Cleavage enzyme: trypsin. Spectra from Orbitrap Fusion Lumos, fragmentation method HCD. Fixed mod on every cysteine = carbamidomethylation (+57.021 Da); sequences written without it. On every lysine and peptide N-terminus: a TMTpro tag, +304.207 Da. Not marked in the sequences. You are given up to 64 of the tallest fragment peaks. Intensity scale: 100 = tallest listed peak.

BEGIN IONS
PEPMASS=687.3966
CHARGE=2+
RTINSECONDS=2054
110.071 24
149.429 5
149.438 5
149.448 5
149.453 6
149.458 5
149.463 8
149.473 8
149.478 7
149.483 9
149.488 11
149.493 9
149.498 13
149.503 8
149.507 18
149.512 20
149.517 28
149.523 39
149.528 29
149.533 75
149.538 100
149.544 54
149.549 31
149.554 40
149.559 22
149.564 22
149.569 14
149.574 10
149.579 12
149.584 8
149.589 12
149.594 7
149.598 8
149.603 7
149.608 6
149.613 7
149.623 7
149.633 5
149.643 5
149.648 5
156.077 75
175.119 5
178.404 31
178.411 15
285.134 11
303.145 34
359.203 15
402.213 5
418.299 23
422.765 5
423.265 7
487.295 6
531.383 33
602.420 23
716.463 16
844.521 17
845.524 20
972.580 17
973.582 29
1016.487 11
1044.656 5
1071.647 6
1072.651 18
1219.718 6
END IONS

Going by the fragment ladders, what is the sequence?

The precursor is at m/z 687.3966, its charge is 2+, and its neutral mass is 1372.779 Da.

y ladder from the C-terminus, baseline water + proton = 19.018:
y1 156.077: +137.059 = H
y2 303.145: +147.068 = F
y3 402.213: +99.068 = V
Step from the last y ion to MH+: 971.57 = unidentified residues

Stepping through the b ions from the N-terminus, beginning from a proton (1.007):
b1 418.299: +417.292 = L/I with the terminal +304.21
b2 531.383: +113.084 = L/I
b3 602.420: +71.037 = A
b4 716.463: +114.043 = N
b5 844.521: +128.058 = Q
b6 972.580: +128.059 = Q
b7 1071.647: +99.067 = V
Remaining mass between the last b ion and MH+ - H2O: 284.13 = a gap consistent with F + H

Calculated mass 1372.779 Da; matched peptide LLANQQVFH. The steps do not tell L from I, so the letters chosen there are not shown by the ladders.

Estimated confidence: secure
Peak identities: 156.077 y1 | 303.145 y2 | 531.383 b2 | 110.071 H immonium | 418.299 b1 | 602.420 b3 | 972.580 b6 | 844.521 b5 | 716.463 b4 | 285.134 y2-H2O | 1071.647 b7 | 402.213 y3